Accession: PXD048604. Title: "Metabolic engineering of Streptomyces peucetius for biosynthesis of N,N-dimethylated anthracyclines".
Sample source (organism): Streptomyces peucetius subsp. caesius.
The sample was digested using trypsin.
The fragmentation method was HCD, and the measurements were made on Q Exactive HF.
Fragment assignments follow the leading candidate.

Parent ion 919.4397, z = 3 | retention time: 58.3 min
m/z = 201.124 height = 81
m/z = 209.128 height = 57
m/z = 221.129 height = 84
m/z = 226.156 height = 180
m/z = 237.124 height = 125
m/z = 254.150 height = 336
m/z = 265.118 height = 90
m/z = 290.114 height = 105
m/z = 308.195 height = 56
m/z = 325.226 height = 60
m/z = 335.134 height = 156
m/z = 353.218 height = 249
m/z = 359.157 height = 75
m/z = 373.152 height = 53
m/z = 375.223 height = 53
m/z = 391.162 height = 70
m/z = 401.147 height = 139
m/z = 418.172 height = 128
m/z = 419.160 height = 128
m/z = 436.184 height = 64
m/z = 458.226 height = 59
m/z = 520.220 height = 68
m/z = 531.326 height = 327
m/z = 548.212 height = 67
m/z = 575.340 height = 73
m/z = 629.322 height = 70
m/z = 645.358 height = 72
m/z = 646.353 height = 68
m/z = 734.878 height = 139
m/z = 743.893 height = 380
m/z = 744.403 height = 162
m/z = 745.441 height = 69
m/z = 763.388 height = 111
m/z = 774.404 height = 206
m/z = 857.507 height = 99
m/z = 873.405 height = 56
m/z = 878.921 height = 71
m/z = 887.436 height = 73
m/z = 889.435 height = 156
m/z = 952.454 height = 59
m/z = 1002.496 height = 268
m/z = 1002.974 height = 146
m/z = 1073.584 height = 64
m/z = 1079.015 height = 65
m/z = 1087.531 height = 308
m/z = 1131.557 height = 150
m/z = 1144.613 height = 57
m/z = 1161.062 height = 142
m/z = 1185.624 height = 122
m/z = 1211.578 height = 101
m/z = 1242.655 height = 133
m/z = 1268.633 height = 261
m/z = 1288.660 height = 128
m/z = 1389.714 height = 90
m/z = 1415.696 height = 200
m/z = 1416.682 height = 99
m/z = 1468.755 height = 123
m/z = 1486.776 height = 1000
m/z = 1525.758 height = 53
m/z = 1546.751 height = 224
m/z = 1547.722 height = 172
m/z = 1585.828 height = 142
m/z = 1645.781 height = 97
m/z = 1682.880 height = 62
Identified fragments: [(531.326, "y4+"), (646.353, "y5+"), (774.404, "y6+"), (889.435, "y7+"), (1131.557, "y9+"), (1268.633, "y10+"), (1415.696, "y11+"), (1546.751, "y12+"), (1645.781, "y13+"), (887.436, "y14++"), (1002.496, "y16++"), (1087.531, "y18++"), (1161.062, "y19++"), (1211.578, "y20++"), (335.134, "b3+"), (436.184, "b4+"), (629.322, "y5-NH3+"), (878.921, "y14-NH3++"), (1079.015, "y18-NH3++"), (418.172, "b4-H2O+"), (419.160, "b4-NH3+"), (359.157, "internal TEQ"), (458.226, "internal TEQV")]
Best match: GNYTFGLTEQVMFHEIDQDKIDR - 99%
Molecular formula: C121H182N32O40S; Calculated mass: 2755.2912 Da; Cleavages seen: 14 of 22; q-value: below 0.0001; Protein's organism: Streptomyces peucetius